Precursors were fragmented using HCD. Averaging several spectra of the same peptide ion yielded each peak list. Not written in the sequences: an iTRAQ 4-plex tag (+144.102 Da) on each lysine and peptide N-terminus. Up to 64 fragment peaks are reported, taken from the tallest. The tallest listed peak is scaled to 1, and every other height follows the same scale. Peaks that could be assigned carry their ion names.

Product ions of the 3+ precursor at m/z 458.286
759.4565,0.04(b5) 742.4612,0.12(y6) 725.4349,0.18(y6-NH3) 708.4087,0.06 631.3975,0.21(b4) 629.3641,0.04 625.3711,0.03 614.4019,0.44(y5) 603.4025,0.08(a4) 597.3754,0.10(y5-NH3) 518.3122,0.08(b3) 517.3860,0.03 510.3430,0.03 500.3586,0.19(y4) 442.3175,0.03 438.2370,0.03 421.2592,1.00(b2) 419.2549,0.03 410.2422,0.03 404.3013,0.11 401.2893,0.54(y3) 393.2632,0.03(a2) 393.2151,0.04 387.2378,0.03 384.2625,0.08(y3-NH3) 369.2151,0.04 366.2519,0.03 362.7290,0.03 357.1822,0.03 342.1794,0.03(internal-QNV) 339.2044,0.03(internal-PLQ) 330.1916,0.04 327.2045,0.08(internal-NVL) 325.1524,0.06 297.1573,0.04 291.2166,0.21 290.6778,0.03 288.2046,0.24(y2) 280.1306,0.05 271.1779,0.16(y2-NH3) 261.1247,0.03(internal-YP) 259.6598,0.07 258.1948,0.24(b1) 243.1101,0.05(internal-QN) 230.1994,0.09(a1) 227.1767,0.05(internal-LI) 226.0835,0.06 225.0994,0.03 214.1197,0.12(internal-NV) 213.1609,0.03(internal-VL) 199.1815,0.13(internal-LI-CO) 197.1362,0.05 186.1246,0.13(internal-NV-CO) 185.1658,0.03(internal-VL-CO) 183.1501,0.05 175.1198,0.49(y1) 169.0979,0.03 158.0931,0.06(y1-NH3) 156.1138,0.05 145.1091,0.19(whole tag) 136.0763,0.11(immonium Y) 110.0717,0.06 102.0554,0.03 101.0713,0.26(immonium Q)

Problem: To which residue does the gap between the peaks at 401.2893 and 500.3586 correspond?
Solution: Observed 99.0693, residue mass 99.0684, matched to valine (V).

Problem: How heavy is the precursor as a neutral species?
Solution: 1371.836 Da, calculated as (m/z − 1.00728) × 3.

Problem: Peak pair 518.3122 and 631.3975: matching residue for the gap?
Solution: gap=113.0853; residue=leucine or isoleucine (L/I); residue mass=113.0841

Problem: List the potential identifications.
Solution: IYPLQNVLIR
Confidence: very strong
Could also be: none close